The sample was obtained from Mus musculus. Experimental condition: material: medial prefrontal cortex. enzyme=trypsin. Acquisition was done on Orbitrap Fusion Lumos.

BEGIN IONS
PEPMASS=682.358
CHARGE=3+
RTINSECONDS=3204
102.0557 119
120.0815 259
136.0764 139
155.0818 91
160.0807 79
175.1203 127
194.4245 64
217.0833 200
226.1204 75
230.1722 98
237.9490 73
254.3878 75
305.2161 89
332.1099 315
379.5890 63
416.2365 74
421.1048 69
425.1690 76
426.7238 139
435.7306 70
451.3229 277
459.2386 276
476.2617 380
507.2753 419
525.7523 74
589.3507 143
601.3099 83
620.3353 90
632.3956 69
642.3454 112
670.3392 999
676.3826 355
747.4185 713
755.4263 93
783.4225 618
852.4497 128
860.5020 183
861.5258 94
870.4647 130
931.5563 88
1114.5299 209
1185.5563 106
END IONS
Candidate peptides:
* (+304.21)-SDYISEDALASLPGFR | near certain
Chemical formula: C85[13C]7H142N20[15N]2O30
Share of listed intensity explained: 78%
Bonds covered: 11 of 15
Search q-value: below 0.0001
Taxon: Mus musculus
Order taken from the database: S1-D2, E6-D7, P13-F15
Annotation: immonium E 102.0557, immonium F 120.0815, immonium Y 136.0764, int(PG) 155.0818, y1 175.1203, int(SE) 217.0833, intact tag 305.2161, int(SED) 332.1099, y4-NH3 459.2386, y4 476.2617, b2 507.2753, y5 589.3507, a3 642.3454, b3 670.3392, y6 676.3826, y7 747.4185, a4 755.4263, b4 783.4225, b5-H2O 852.4497, y8 860.5020, b5 870.4647, b7 1114.5299, b8 1185.5563